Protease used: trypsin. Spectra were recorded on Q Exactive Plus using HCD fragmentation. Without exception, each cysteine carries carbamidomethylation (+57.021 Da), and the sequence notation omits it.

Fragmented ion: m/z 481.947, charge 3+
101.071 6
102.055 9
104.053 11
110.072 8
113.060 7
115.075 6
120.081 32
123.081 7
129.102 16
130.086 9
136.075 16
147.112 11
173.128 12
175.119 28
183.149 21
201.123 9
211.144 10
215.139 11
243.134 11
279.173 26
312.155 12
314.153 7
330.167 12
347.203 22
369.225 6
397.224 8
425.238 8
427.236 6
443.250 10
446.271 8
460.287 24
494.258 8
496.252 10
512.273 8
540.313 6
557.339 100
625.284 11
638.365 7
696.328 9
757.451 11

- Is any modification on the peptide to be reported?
  No modifications to list.

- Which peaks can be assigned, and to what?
  y1+ +R 175.119, y3+ +TA 347.203, y4+ +L 460.287, y5+ +P 557.339, y5++ 279.173, y7+ +SL 757.451, b2+ +IE 243.134, b3+ +S 330.167, b4+ +I 443.250, y5-NH3+ 540.313, b3-H2O+ 312.155, b4-H2O+ 425.238, a2+ 215.139, internal SI-CO 173.128, internal LP-CO 183.149, internal SI 201.123, internal LP 211.144, imm(E) 102.055, imm(M) 104.053

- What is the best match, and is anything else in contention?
  IESILMSLPLTAR
ID confidence: almost certain

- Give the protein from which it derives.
  Oxygen-dependent coproporphyrinogen-III oxidase, mitochondrial (Cpox, P36552), residues 403 to 415.

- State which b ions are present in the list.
  b2, b3 and b4.